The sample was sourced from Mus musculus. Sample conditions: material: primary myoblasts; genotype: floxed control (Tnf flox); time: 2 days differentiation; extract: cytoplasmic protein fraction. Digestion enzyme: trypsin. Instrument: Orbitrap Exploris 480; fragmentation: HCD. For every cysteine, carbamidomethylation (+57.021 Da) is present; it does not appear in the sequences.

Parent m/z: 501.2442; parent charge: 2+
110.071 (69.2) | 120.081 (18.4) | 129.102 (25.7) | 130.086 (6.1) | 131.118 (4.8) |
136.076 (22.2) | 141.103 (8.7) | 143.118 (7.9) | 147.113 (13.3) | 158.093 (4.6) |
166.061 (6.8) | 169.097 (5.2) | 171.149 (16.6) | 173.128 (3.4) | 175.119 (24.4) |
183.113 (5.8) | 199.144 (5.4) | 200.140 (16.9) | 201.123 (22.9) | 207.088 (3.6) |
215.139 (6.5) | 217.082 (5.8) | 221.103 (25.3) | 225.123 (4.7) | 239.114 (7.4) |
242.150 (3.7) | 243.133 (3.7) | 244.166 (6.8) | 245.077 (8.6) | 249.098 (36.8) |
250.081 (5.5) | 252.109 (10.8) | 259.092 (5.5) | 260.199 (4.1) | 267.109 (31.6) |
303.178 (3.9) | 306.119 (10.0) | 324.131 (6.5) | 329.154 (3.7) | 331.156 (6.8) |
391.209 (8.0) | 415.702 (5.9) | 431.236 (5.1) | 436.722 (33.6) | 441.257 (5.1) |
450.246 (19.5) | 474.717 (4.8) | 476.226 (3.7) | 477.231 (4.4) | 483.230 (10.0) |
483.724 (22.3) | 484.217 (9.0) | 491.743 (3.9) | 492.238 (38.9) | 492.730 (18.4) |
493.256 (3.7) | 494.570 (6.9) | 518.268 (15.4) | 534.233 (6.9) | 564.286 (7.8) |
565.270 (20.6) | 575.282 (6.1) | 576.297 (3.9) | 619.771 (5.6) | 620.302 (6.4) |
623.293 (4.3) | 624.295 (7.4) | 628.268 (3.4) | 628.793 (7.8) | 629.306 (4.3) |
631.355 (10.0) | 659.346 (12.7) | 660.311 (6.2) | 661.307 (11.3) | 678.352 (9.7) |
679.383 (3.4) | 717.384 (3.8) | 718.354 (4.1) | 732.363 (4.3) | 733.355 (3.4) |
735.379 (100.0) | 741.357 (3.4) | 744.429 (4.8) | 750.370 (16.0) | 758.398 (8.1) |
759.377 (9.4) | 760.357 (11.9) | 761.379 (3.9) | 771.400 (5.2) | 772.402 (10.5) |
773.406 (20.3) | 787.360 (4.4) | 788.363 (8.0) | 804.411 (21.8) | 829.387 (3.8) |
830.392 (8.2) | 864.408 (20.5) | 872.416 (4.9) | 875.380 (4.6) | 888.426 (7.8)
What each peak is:
175.119,y1+ +R
303.178,y2+ +Q
450.246,y3+ +F
565.270,y4+ +D
678.352,y5+ +L
735.379,y6+ +G
436.722,y7++ +H
267.109,b2+ +EH
324.131,b3+ +G
158.093,y1-NH3+
718.354,y6-NH3+
249.098,b2-H2O+
306.119,b3-H2O+
534.233,b5-H2O+
239.114,a2+
492.238,parent-H2O++
492.730,parent-NH3++
110.071,imm. H
120.081,imm. F
Putative IDs: {"EHGLDFQR": "very strong, 99%"}
Modifications: none; Formula: C43H64N14O14; Error: +1.2 ppm; Cleavages seen: 7 of 7; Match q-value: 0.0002; Protein match: Phosphomevalonate kinase (Pmvk, Q9D1G2); Taxon: Mus musculus; Neutral mass: 1000.474 Da